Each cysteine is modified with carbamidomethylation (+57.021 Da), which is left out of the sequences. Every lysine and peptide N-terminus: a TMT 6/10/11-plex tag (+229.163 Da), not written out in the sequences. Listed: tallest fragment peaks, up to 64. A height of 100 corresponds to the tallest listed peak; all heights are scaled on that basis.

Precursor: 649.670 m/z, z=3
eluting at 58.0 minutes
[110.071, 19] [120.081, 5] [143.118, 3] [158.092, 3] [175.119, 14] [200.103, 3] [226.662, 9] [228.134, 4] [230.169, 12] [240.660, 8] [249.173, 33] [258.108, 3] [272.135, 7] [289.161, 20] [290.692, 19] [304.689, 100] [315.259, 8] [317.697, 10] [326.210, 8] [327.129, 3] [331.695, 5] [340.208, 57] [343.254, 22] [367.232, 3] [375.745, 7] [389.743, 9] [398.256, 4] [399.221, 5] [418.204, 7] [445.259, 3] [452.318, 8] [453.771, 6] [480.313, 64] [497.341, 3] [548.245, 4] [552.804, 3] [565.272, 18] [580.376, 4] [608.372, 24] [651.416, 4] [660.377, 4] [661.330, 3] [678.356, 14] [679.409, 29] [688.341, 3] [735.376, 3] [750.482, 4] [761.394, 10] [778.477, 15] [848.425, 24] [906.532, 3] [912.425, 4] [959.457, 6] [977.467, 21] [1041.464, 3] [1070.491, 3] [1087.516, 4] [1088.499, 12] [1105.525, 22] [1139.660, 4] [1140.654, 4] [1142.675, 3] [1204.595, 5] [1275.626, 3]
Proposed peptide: IHQAVQESM[+15.9949]IFENR [0.99]
Mods: oxidation on M9
Chemical formula: C81[13C]4H136N23[15N]O26S
Matched intensity: 80%
Bonds covered: 12 of 13
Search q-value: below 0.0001
Source protein: Alpha-actinin, sarcomeric (Actn, P18091)
Protein positions: 723-736
Peak labels:
mz,ion
110.071,imm(H)
120.081,imm(F)
158.092,y1-NH3
175.119,y1
200.103,internal QA
228.134,internal VQ
230.169,cleaved tag
240.660,b2^2
258.108,internal QE
272.135,y2-NH3
289.161,y2
304.689,b3^2
315.259,a1
331.695,b4-NH3^2
340.208,b4^2
343.254,b1
389.743,b5^2
418.204,y3
445.259,b6-NH3^2
452.318,a2
453.771,b6^2
480.313,b2
548.245,y4-NH3
552.804,b8-H2O^2
565.272,y4
580.376,a3
608.372,b3
651.416,a4
661.330,y5-NH3
678.356,y5
679.409,b4
750.482,a5
761.394,y6-CH4SO
778.477,b5
848.425,y7-CH4SO
906.532,b6
912.425,y7
977.467,y8-CH4SO
1041.464,y8
1105.525,y9-CH4SO
1204.595,y10-CH4SO
1275.626,y11-CH4SO

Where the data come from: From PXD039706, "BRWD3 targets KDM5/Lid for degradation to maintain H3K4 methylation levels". Sample organism: Drosophila melanogaster. Sample conditions: material: embryos; time: 18-24 h after egg laying; extract: anti-HA immunoprecipitation; mixed conditions: BRWD3-HA IP and Oregon-R control IP, 3 replicates each. Protein cleavage by trypsin. Fragmentation was carried out by HCD, with Orbitrap Fusion as the instrument.